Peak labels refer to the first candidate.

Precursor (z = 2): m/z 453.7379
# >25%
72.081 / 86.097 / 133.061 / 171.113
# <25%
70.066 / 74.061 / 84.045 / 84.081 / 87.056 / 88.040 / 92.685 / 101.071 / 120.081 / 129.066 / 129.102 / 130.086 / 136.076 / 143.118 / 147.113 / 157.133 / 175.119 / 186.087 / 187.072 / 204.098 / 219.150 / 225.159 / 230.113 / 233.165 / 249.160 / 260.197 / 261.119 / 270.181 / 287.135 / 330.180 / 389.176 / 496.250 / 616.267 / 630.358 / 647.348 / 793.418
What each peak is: y1 +N = 133.06, y2 +A = 204.10, y3 +G = 261.12, y4 +Q = 389.18, b2 +VA = 171.11, b3 +V = 270.18, y2-H2O = 186.09, y2-NH3 = 187.07, a2 = 143.12, internal GA = 129.07, internal TQ = 230.11, internal TQG = 287.14, imm. V = 72.08, imm. T = 74.06, imm. Q-NH3 = 84.05, imm. N = 87.06, imm. Q = 101.07, imm. F = 120.08
Ranked matches:
1. VAVFTQGAN (prob. 99%)
PTMs: none
Chemical formula: C40H63N11O13
Monoisotopic mass: 905.4607 Da
Matched intensity: 59%
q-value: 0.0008
Stretches of unproven order: V1-A2, F4-T5

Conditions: The digesting enzyme was trypsin. Fragmentation was carried out by HCD.